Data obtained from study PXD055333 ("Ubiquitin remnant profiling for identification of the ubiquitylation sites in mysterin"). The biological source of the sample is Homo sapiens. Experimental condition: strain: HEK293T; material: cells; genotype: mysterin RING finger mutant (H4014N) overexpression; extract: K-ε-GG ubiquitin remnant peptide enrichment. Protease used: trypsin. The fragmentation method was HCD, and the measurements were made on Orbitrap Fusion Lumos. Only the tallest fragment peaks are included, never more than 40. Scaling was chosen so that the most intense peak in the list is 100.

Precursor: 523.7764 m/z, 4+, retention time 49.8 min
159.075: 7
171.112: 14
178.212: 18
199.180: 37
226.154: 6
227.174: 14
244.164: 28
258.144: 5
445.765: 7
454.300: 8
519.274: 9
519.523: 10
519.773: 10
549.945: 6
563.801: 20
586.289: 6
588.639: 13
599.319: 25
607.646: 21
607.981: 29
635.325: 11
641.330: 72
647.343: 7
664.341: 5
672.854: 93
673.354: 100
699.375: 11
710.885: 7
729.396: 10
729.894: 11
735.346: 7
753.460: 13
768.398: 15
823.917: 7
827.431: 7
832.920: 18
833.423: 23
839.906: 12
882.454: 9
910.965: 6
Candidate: GITGVEDKESWHGK(+114.04)PLPK
Probability correct: 0.98
Elemental formula: C93H146N26O29
Calculated monoisotopic mass: 2091.0749 Da
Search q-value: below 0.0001
Residues whose order the peaks leave open: G1-I2, K8-W11, G13-K14, P15-L16, P17-K18
Peak identities: b2 (171.112), y2-H2O (226.154), y2 (244.164), int TGV (258.144), y7++ (445.765), y4 (454.300), prec-H2O++++ (519.274), prec-NH3++++ (519.523), prec-NH3++++ iso1 (519.773), y14+++ (588.639), y15+++ (607.646), y15+++ iso1 (607.981), y16+++ (641.330), y11++ (710.885), y6 (753.460), y12++ (768.398), y13-H2O++ (823.917), y13++ (832.920), y13++ iso1 (833.423), y14++ (882.454), y15++ (910.965)